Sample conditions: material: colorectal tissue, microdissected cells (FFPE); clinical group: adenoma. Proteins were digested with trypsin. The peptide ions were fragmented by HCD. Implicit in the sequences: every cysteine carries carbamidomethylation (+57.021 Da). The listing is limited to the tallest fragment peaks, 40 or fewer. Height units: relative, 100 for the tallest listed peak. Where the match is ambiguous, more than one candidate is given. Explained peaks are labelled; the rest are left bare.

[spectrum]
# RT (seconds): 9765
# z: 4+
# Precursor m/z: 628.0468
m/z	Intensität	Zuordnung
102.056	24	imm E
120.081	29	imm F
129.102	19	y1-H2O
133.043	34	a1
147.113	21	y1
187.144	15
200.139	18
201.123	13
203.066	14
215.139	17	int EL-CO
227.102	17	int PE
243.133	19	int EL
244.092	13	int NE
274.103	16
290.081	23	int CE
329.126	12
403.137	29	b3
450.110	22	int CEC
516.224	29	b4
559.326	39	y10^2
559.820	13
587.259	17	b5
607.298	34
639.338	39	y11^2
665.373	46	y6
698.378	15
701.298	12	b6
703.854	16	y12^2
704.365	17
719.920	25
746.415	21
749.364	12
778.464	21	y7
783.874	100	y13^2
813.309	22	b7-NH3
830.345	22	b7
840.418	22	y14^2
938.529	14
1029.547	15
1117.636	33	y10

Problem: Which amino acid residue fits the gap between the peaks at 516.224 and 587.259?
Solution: They sit 71.035 apart, and that matches alanine (A) (residue mass 71.037).

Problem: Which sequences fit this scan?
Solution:
1. CNQIANELCECPELLGSAFRK | almost certain

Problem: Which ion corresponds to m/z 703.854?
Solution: The ion observed at m/z 703.854 is y12^2. It represents the last 12 residues (ECPELLGSAFRK), charge 2+.

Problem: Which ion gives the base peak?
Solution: m/z 783.874: y13^2, the last 13 residues (CECPELLGSAFRK), charge 2+.